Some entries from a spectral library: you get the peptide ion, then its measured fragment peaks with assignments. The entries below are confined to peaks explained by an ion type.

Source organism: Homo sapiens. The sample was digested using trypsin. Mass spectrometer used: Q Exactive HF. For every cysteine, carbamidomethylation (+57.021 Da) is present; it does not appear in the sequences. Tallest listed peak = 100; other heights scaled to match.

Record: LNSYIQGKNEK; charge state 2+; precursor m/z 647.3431
129.102 55 y1-H2O
136.076 47 Imm-Y
147.113 26 y1
200.139 15 a2
211.108 15 b2-NH3
223.107 16 SY-CO internal
228.133 100 b2
251.102 21 SY internal
258.145 13 y2-H2O
277.154 12 YI internal
297.155 25 b3-H2O
315.166 52 b3
390.197 16 y3
408.736 16 y7++
533.778 13 y9++
575.314 89 y5
590.797 18 y10++
685.363 17 y6-H2O
686.346 45 y6-NH3
703.373 59 y6
816.458 86 y7
979.511 49 y8
1066.547 46 y9
Conf.: high

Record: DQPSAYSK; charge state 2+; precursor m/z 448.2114
129.102 28 y1-H2O
130.086 9 y1-NH3
136.076 9 Imm-Y
147.113 13 y1
157.097 3 PS-CO internal
167.081 8 PS-H2O internal
185.093 11 PS internal
216.099 6 a2
216.134 8 y2-H2O
226.083 20 b2-H2O
227.066 40 b2-NH3
234.145 31 y2
235.109 2 AY internal
238.119 23 PSA-H2O internal
244.093 42 b2
251.102 2 YS internal
256.129 40 PSA internal
304.127 2 SAY-H2O internal
322.140 3 SAY internal
326.668 26 y6++
379.199 2 y3-H2O
381.692 2 y7-H2O++
397.208 33 y3
419.193 18 PSAY internal
468.245 20 y4
506.224 7 PSAYS internal
537.265 3 y5-H2O
555.277 31 y5
634.321 10 y6-H2O
652.329 100 y6
763.360 6 y7-NH3
Conf.: high

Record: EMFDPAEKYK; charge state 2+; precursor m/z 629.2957
120.081 96 Imm-F
129.103 50 y1-H2O
130.087 16 y1-NH3
136.075 10 Imm-Y
147.114 14 y1
169.097 11 PA internal
233.095 59 a2
235.107 12 FD-CO internal
261.090 15 b2
263.103 32 FD internal
298.139 11 PAE internal
368.207 14 y6++
438.271 15 y3
735.404 100 y6
850.427 17 y7
997.500 15 y8
Conf.: high